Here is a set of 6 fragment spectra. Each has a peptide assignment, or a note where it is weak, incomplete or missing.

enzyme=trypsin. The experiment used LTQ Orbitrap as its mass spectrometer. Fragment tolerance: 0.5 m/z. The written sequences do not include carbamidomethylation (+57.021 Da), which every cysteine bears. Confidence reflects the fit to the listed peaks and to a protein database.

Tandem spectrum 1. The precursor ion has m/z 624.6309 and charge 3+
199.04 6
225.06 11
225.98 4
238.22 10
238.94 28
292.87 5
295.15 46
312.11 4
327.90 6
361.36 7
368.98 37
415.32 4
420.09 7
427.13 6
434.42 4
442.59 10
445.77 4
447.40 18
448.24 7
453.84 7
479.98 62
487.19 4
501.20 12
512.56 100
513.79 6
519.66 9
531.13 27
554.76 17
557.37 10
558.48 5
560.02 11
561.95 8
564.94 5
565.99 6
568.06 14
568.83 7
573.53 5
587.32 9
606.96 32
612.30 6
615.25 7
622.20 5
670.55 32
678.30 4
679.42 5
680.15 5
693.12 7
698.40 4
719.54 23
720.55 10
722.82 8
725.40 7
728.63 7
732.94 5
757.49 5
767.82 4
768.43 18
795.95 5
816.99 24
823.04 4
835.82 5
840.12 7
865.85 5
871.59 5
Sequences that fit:
1) AAPPPPPAPAPKT[Phospho]GT[Phospho]SVR (prob. 0.45)
2) AAPPPPPAPAPKT[Phospho]GTS[Phospho]VR (prob. 0.35)
3) AAPPPPPAPAPKTGT[Phospho]S[Phospho]VR (prob. 0.20)
The doubt is over which residue is modified.
Precursor neutral mass: 1870.871 Da
Peak assignments (best match):
199.04 6 ?
225.06 11 ?
225.98 4 ?
238.22 10 ?
238.94 28 ?
292.87 5 ?
295.15 46 ?
312.11 4 ?
327.90 6 ?
361.36 7 y3
368.98 37 ?
415.32 4 ?
420.09 7 ?
427.13 6 ?
434.42 4 ?
442.59 10 ?
445.77 4 ?
447.40 18 ?
448.24 7 ?
453.84 7 ?
479.98 62 ?
487.19 4 ?
501.20 12 y5-98
512.56 100 y14^3 or y15-98^3
513.79 6 ?
519.66 9 ?
531.13 27 b6
554.76 17 ?
557.37 10 ?
558.48 5 ?
560.02 11 ?
561.95 8 ?
564.94 5 ?
565.99 6 ?
568.06 14 ?
568.83 7 ?
573.53 5 ?
587.32 9 y10^2
606.96 32 ?
612.30 6 ?
615.25 7 ?
622.20 5 ?
670.55 32 ?
678.30 4 ?
679.42 5 ?
680.15 5 ?
693.12 7 ?
698.40 4 ?
719.54 23 y14-98^2 or y13^2
720.55 10 ?
722.82 8 ?
725.40 7 ?
728.63 7 ?
732.94 5 ?
757.49 5 ?
767.82 4 ?
768.43 18 y14^2
795.95 5 ?
816.99 24 y15^2
823.04 4 ?
835.82 5 ?
840.12 7 ?
865.85 5 ?
871.59 5 ?

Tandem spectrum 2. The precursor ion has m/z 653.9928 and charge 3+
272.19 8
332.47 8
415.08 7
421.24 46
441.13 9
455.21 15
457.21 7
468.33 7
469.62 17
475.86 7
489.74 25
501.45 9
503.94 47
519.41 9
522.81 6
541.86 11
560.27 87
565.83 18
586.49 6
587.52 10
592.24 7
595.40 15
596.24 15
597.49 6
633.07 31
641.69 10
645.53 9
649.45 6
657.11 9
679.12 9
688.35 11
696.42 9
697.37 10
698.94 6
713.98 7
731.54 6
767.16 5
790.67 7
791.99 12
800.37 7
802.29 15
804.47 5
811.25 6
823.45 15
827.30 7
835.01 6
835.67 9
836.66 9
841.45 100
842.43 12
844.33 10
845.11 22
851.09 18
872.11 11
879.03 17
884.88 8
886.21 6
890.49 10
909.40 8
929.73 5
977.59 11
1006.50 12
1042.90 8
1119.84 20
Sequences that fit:
1) AAPAAASRPAAALPSASS[Phospho]GAGK (prob. 0.55)
2) AAPAAASRPAAALPSAS[Phospho]SGAGK (prob. 0.30)
3) AAPAAASRPAAALPS[Phospho]ASSGAGK (prob. 0.05)
The doubt is over which residue is modified.
Precursor neutral mass: 1958.957 Da
Peak assignments (best match):
272.19 8 ?
332.47 8 y4
415.08 7 ?
421.24 46 y9^2
441.13 9 ?
455.21 15 ?
457.21 7 ?
468.33 7 ?
469.62 17 ?
475.86 7 ?
489.74 25 ?
501.45 9 ?
503.94 47 b12^2
519.41 9 ?
522.81 6 ?
541.86 11 ?
560.27 87 b13^2
565.83 18 ?
586.49 6 y6
587.52 10 ?
592.24 7 ?
595.40 15 ?
596.24 15 ?
597.49 6 ?
633.07 31 y14^2
641.69 10 ?
645.53 9 ?
649.45 6 ?
657.11 9 y7
679.12 9 b16-18^2
688.35 11 b16^2
696.42 9 b8
697.37 10 ?
698.94 6 ?
713.98 7 ?
731.54 6 b17^2
767.16 5 ?
790.67 7 ?
791.99 12 ?
800.37 7 ?
802.29 15 ?
804.47 5 ?
811.25 6 ?
823.45 15 y9-18
827.30 7 ?
835.01 6 ?
835.67 9 ?
836.66 9 ?
841.45 100 y9
842.43 12 y9 iso1
844.33 10 ?
845.11 22 ?
851.09 18 ?
872.11 11 ?
879.03 17 b20^2
884.88 8 ?
886.21 6 ?
890.49 10 ?
909.40 8 y20^2
929.73 5 ?
977.59 11 ?
1006.50 12 b12
1042.90 8 ?
1119.84 20 b13

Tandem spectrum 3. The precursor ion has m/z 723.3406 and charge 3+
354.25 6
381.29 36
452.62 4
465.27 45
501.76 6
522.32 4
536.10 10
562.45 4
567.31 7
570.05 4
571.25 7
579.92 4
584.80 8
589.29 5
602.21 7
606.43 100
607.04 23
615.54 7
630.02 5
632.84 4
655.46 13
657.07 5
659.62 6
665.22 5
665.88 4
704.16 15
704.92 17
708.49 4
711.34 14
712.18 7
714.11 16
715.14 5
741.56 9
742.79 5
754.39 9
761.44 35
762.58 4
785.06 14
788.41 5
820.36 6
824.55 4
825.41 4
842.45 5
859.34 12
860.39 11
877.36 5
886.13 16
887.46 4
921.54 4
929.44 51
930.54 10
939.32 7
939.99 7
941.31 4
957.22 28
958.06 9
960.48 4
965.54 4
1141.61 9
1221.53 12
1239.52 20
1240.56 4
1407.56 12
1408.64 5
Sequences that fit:
1) SLT[Phospho]M[Oxidation]ASGAAAPGGAPAPPPPPEK (prob. 0.40)
2) S[Phospho]LTM[Oxidation]ASGAAAPGGAPAPPPPPEK (prob. 0.30)
3) SLTM[Oxidation]AS[Phospho]GAAAPGGAPAPPPPPEK (prob. 0.15)
The doubt is over which residue is modified.
Precursor neutral mass: 2167.000 Da
Peak assignments (best match):
354.25 6 ?
381.29 36 y7^2
452.62 4 ?
465.27 45 y9^2
501.76 6 ?
522.32 4 ?
536.10 10 b13-98^2
562.45 4 ?
567.31 7 y5
570.05 4 ?
571.25 7 b14-98^2
579.92 4 ?
584.80 8 b13^2
589.29 5 b6-98
602.21 7 ?
606.43 100 y13^2
607.04 23 ?
615.54 7 ?
630.02 5 ?
632.84 4 ?
655.46 13 b16-98^2
657.07 5 ?
659.62 6 ?
665.22 5 ?
665.88 4 ?
704.16 15 ?
704.92 17 ?
708.49 4 ?
711.34 14 ?
712.18 7 ?
714.11 16 ?
715.14 5 ?
741.56 9 y17^2
742.79 5 ?
754.39 9 ?
761.44 35 y7
762.58 4 y7 iso1
785.06 14 y18^2
788.41 5 b9-98
820.36 6 y19^2
824.55 4 ?
825.41 4 ?
842.45 5 ?
859.34 12 b10-98
860.39 11 ?
877.36 5 ?
886.13 16 b9
887.46 4 ?
921.54 4 ?
929.44 51 y9
930.54 10 y9 iso1
939.32 7 b10-18
939.99 7 ?
941.31 4 ?
957.22 28 b10
958.06 9 b10 iso1
960.48 4 ?
965.54 4 ?
1141.61 9 b14-98
1221.53 12 b14-18
1239.52 20 b14
1240.56 4 b14 iso1
1407.56 12 b16
1408.64 5 b16 iso1

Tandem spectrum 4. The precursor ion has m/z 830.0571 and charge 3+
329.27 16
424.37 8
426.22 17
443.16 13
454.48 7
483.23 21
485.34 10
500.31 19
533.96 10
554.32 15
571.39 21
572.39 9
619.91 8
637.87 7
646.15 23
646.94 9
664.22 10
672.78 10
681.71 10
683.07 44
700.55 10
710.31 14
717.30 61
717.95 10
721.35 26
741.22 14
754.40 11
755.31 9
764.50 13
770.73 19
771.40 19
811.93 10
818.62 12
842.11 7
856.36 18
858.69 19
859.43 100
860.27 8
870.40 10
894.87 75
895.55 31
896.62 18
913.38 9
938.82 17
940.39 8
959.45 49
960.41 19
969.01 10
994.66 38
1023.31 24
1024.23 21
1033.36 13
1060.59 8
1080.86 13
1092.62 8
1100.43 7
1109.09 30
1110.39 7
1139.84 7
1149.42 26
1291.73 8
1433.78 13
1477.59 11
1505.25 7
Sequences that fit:
1) APSGGGST[Phospho]GLAAAAAAAAAAAAAEAGNGPR (prob. 0.35)
2) APSGGGS[Phospho]TGLAAAAAAAAAAAAAEAGNGPR (prob. 0.30)
3) APS[Phospho]GGGSTGLAAAAAAAAAAAAAEAGNGPR (prob. 0.25)
The doubt is over which residue is modified.
Precursor neutral mass: 2487.149 Da
Peak assignments (best match):
329.27 16 y3
424.37 8 ?
426.22 17 y4-17
443.16 13 y4
454.48 7 ?
483.23 21 y5-17
485.34 10 ?
500.31 19 y5
533.96 10 ?
554.32 15 y6-17
571.39 21 y6
572.39 9 y6 iso1
619.91 8 ?
637.87 7 ?
646.15 23 ?
646.94 9 ?
664.22 10 ?
672.78 10 ?
681.71 10 b17^2
683.07 44 ?
700.55 10 ?
710.31 14 ?
717.30 61 b18^2
717.95 10 ?
721.35 26 ?
741.22 14 ?
754.40 11 y8-17
755.31 9 ?
764.50 13 ?
770.73 19 ?
771.40 19 y8
811.93 10 ?
818.62 12 ?
842.11 7 ?
856.36 18 ?
858.69 19 ?
859.43 100 b22^2
860.27 8 ?
870.40 10 ?
894.87 75 b23^2
895.55 31 ?
896.62 18 ?
913.38 9 y10
938.82 17 ?
940.39 8 ?
959.45 49 b24^2
960.41 19 ?
969.01 10 ?
994.66 38 b25^2
1023.31 24 ?
1024.23 21 ?
1033.36 13 ?
1060.59 8 ?
1080.86 13 b27^2
1092.62 8 ?
1100.43 7 ?
1109.09 30 b28^2
1110.39 7 ?
1139.84 7 ?
1149.42 26 ?
1291.73 8 b16
1433.78 13 b18
1477.59 11 ?
1505.25 7 ?

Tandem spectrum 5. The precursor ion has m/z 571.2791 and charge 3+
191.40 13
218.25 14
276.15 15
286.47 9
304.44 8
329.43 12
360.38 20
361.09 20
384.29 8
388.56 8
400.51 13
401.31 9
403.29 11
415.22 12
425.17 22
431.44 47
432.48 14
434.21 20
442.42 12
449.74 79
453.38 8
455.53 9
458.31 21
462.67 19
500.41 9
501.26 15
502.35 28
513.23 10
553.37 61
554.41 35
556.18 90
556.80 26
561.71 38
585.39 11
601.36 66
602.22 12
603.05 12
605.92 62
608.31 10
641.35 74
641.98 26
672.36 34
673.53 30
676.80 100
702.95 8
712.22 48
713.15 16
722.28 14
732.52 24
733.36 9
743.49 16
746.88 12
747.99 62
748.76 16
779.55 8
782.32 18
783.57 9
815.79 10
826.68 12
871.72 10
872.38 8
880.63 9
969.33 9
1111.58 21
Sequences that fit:
1) TS[Phospho]TSGIEAAAAAVAAAAAK (prob. 0.35)
2) T[Phospho]STSGIEAAAAAVAAAAAK (prob. 0.35)
3) TST[Phospho]SGIEAAAAAVAAAAAK (prob. 0.15)
The doubt is over which residue is modified.
Precursor neutral mass: 1710.815 Da
Peak assignments (best match):
191.40 13 ?
218.25 14 y2
276.15 15 ?
286.47 9 ?
304.44 8 ?
329.43 12 ?
360.38 20 y4
361.09 20 ?
384.29 8 ?
388.56 8 ?
400.51 13 ?
401.31 9 ?
403.29 11 ?
415.22 12 ?
425.17 22 ?
431.44 47 y5
432.48 14 y5 iso1
434.21 20 ?
442.42 12 ?
449.74 79 b9^2
453.38 8 ?
455.53 9 ?
458.31 21 ?
462.67 19 ?
500.41 9 ?
501.26 15 ?
502.35 28 y6
513.23 10 ?
553.37 61 ?
554.41 35 ?
556.18 90 b12^2
556.80 26 ?
561.71 38 ?
585.39 11 ?
601.36 66 y7
602.22 12 y7 iso1
603.05 12 ?
605.92 62 b13^2
608.31 10 ?
641.35 74 b14^2
641.98 26 ?
672.36 34 y8
673.53 30 ?
676.80 100 b15^2
702.95 8 ?
712.22 48 b16^2
713.15 16 ?
722.28 14 ?
732.52 24 ?
733.36 9 ?
743.49 16 y9
746.88 12 ?
747.99 62 b17^2
748.76 16 ?
779.55 8 ?
782.32 18 ?
783.57 9 b18^2
815.79 10 ?
826.68 12 ?
871.72 10 ?
872.38 8 ?
880.63 9 ?
969.33 9 b10
1111.58 21 b12

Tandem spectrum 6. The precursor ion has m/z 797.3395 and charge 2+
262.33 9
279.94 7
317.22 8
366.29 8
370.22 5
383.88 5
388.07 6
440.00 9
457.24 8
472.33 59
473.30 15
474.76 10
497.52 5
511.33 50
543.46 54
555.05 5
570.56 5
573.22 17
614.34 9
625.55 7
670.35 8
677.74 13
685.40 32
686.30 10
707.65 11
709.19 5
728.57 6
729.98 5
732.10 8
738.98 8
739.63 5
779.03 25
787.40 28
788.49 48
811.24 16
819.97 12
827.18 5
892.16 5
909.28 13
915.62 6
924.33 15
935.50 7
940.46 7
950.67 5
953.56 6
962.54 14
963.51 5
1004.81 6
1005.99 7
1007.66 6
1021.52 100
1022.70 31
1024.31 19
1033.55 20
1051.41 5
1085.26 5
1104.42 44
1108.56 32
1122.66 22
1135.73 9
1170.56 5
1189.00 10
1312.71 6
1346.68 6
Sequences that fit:
1) SCS[Phospho]ASPPAAAAAPAER (prob. 0.60)
2) S[Phospho]CSASPPAAAAAPAER (prob. 0.25)
3) SCSAS[Phospho]PPAAAAAPAER (prob. 0.15)
The doubt is over which residue is modified.
Precursor neutral mass: 1592.664 Da
Peak assignments (best match):
262.33 9 ?
279.94 7 ?
317.22 8 b3-98
366.29 8 ?
370.22 5 ?
383.88 5 ?
388.07 6 b4-98
440.00 9 ?
457.24 8 ?
472.33 59 y4
473.30 15 y4 iso1
474.76 10 ?
497.52 5 ?
511.33 50 y11^2
543.46 54 y5
555.05 5 ?
570.56 5 ?
573.22 17 b5
614.34 9 y6
625.55 7 ?
670.35 8 b6
677.74 13 ?
685.40 32 y7
686.30 10 y7 iso1
707.65 11 ?
709.19 5 ?
728.57 6 ?
729.98 5 ?
732.10 8 ?
738.98 8 ?
739.63 5 ?
779.03 25 ?
787.40 28 ?
788.49 48 precursor-18^2
811.24 16 b9-98
819.97 12 ?
827.18 5 ?
892.16 5 ?
909.28 13 b9
915.62 6 ?
924.33 15 y10
935.50 7 ?
940.46 7 ?
950.67 5 ?
953.56 6 b11-98
962.54 14 b10-18
963.51 5 b10-18 iso1
1004.81 6 ?
1005.99 7 ?
1007.66 6 ?
1021.52 100 y11
1022.70 31 y11 iso1
1024.31 19 b12-98
1033.55 20 b11-18
1051.41 5 b11
1085.26 5 ?
1104.42 44 b12-18
1108.56 32 y12
1122.66 22 b12
1135.73 9 ?
1170.56 5 ?
1189.00 10 ?
1312.71 6 ?
1346.68 6 y14